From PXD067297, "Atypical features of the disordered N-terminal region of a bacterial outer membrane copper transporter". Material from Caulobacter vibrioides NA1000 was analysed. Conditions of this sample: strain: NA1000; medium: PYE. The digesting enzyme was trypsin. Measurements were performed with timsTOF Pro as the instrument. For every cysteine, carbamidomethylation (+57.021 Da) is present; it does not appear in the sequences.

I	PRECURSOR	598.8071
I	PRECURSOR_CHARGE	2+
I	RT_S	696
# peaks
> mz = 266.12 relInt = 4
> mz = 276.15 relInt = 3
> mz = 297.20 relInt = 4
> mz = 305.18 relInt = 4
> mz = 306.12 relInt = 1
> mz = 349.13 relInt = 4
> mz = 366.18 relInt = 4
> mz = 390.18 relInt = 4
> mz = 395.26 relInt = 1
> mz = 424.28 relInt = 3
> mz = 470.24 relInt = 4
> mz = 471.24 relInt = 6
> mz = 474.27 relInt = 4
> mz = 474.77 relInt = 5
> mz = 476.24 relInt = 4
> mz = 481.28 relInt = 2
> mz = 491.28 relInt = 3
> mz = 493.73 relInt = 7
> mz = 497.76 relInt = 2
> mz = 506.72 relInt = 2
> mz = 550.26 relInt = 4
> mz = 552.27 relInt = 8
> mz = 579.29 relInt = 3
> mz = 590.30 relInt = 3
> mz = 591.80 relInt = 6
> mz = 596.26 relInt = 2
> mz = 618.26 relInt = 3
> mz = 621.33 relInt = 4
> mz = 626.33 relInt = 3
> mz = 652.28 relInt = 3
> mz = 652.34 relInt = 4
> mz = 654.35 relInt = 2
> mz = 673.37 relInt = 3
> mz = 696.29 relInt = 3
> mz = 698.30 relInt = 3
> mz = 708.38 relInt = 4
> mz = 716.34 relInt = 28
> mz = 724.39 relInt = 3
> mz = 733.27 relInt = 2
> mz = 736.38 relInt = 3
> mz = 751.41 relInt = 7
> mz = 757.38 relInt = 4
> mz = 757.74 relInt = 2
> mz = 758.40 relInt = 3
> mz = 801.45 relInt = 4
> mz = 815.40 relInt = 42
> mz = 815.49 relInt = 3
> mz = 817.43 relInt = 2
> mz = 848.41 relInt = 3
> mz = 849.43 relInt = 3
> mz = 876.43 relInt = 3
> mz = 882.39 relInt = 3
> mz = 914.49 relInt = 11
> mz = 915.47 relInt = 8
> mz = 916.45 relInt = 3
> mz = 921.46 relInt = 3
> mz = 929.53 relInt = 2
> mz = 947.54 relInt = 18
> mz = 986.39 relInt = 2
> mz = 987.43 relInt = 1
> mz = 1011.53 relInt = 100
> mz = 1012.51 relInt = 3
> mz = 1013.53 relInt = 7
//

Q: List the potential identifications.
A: GQPVVVM[Oxidation]GHEK, probability 0.99

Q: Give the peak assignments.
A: 470.24 (y_4), 716.34 (y_6), 815.40 (y_7), 914.49 (y_8), 1011.53 (y_9), 481.28 (b_5), 921.46 (b_9), 652.34 (y_6-64), 751.41 (y_7-64), 947.54 (y_9-64), 497.76 (y_9-17^2), 266.12 (b_3-17), 590.30 (parent-17^2)

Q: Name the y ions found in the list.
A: y4, y6, y7, y8 and y9.

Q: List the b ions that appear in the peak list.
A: b5 and b9.

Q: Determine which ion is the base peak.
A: The peak at m/z 1011.53 is y_9: the last 9 residues (PVVVMGHEK), charge 1+.

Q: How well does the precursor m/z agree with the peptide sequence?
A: That is an error of -1.9 ppm, since the calculated m/z is 598.8082.